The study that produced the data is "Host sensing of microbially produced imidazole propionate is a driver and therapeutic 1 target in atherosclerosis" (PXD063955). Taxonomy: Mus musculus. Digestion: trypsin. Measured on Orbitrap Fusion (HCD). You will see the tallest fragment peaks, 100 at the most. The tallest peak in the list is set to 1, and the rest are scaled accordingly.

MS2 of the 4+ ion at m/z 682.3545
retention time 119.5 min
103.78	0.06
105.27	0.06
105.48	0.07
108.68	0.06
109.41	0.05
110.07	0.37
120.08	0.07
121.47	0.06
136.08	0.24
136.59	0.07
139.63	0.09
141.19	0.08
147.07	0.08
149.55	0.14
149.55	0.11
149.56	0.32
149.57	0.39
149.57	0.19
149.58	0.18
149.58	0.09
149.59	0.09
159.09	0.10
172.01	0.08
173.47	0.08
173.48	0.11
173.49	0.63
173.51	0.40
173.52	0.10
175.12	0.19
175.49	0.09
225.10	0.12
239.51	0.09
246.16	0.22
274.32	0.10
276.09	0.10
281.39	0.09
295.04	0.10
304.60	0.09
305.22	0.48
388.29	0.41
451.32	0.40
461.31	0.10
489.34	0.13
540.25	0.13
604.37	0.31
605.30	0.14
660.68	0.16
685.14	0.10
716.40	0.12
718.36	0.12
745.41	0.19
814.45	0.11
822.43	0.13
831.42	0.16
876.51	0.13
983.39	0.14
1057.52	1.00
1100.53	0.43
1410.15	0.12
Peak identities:
- y(9), 1057.52
- whole tag, 305.22
- b(7), 1100.53
- immonium H, 110.07
- b(3), 604.37
- immonium Y, 136.08
- y(2), 246.16
- y(10) 2+, 745.41
- y(1), 175.12
- y(7), 831.42
- b(5), 822.43
- b(2), 489.34
- y(6), 716.40
Putative IDs:
1. [TMTpro]-ALDMSYDHK[TMTpro]PEDEVELAR, 0.99
Modifications: a TMTpro tag on the N-terminus and a TMTpro tag on K9 | Chemical formula: C106[13C]14H190N26[15N]4O39S | Calculated mass: 2725.3878 Da | Error: +0.4 ppm | Intensity explained: 38% | Backbone bonds with an ion: 10 of 17 | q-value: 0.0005 | From protein: Protein phosphatase 1G (Ppm1g, Q61074) | Organism: Mus musculus | Neutral mass: 2725.389 Da